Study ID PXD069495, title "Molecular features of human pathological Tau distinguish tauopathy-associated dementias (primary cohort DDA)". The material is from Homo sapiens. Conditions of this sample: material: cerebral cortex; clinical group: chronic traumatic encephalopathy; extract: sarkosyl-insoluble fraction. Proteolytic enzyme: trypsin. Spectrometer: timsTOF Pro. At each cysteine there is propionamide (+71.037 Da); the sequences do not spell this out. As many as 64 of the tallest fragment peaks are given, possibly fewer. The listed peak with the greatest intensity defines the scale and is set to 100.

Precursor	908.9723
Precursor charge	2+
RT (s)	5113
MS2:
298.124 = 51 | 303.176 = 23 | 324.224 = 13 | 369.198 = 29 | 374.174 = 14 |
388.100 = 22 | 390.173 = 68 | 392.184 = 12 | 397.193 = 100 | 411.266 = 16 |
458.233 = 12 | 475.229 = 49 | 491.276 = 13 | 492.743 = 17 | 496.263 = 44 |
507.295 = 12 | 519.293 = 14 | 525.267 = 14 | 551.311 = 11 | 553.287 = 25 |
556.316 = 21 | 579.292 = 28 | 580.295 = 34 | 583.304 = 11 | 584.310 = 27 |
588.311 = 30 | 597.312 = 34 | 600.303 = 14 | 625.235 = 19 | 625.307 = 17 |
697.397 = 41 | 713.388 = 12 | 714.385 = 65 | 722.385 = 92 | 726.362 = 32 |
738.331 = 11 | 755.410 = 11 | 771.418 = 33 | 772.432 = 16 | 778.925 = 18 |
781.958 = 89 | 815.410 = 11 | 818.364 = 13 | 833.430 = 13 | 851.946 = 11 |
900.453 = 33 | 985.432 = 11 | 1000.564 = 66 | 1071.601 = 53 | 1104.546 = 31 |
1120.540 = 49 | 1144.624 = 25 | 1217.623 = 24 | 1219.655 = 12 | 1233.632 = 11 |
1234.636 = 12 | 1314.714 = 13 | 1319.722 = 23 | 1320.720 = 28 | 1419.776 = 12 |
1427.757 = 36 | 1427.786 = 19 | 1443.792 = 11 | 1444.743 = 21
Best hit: M(ox)ELPIISNAMLIGDQR, low, 55%; else MELPIISNAM(ox)LIGDQR, very low, 30%
Peak labels for the first candidate:
303.18: y2
390.17: b3
475.23: y4
588.31: y5
600.30: b5
713.39: b6
714.39: y13^2
815.41: y7-NH3
900.45: parent-NH3^2
1104.55: y10
1217.62: y11
1427.76: y13